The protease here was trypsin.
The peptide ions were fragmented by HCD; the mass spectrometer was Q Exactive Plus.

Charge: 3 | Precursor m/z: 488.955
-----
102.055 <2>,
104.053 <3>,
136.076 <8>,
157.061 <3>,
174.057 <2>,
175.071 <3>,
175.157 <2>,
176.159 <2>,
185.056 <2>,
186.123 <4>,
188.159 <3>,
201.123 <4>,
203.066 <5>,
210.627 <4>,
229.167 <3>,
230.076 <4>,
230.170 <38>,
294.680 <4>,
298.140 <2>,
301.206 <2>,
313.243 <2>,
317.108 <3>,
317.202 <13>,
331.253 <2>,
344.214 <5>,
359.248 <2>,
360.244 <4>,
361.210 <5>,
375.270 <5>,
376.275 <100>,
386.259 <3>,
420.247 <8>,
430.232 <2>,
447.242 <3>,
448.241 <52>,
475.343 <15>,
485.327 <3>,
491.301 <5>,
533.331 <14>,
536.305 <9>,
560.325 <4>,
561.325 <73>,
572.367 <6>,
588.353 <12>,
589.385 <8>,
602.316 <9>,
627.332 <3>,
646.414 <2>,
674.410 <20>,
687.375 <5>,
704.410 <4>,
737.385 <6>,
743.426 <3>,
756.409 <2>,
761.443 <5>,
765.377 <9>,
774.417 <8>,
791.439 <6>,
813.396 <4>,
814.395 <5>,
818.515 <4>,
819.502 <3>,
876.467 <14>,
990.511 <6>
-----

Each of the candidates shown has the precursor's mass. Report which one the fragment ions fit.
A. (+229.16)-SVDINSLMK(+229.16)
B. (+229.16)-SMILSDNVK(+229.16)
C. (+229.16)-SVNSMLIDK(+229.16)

B

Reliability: 99%
What each peak is:
  376.275 y1
  475.343 y2
  589.385 y3
  704.410 y4
  791.439 y5
  317.202 b1
  448.241 b2
  561.325 b3
  674.410 b4
  761.443 b5
  876.467 b6
  990.511 b7
  359.248 y1-NH3
  774.417 y5-NH3
  430.232 b2-H2O
  743.426 b5-H2O
  420.247 a2
  533.331 a3
  646.414 a4
  175.071 internal SD-CO
  185.056 internal SD-H2O
  201.123 internal LS
  203.066 internal SD
  230.076 internal DN
  317.108 internal SDN
  104.053 imm. M
  230.170 whole tag